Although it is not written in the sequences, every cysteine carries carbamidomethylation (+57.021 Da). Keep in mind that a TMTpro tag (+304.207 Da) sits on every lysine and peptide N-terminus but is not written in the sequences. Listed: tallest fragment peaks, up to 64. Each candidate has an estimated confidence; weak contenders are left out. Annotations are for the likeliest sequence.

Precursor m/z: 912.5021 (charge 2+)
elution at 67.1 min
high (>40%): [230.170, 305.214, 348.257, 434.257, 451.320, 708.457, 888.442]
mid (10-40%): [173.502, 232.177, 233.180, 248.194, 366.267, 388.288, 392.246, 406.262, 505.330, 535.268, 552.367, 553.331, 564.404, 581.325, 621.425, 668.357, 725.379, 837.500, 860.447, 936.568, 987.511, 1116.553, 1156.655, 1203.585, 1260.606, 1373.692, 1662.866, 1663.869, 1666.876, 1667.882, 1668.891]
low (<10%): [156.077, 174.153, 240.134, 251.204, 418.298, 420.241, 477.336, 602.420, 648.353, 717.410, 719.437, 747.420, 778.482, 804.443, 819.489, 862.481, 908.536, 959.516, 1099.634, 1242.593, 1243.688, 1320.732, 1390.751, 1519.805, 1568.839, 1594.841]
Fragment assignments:
ion	m/z
tag ion	305.214
a1+	406.262
b1+	434.257
y1+	451.320
a2+	553.331
y2+	564.404
b2+	581.325
y3+	621.425
b3+	668.357
y4+	708.457
b4+	725.379
y5-H2O+	819.489
y5+	837.500
a5+	860.447
b5+	888.442
y6+	936.568
a6+	959.516
b6+	987.511
y7+	1099.634
b7+	1116.553
y8+	1156.655
b8+	1203.585
b9-H2O+	1242.593
y9+	1243.688
b9+	1260.606
b10+	1373.692
y10+	1390.751
Assignment: EFSGYVESGLK (secure)
Modified residues: only the fixed ones
Elemental formula: C71[13C]14H132N14[15N]4O25
Calculated monoisotopic mass: 1822.9962 Da
Precursor error: -3.6 ppm
Matched intensity: 60%
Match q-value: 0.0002
Source protein: Annexin (Anxa7, F7F6D1)
Position in protein: 407-417
Precursor neutral mass: 1822.990 Da
Residues the ladder does not order: none

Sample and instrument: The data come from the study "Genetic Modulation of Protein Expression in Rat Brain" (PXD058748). The sample was sourced from Rattus norvegicus. Sample conditions: material: whole brain. Enzyme used for proteolysis: trypsin. Instrument: Orbitrap Fusion, HCD.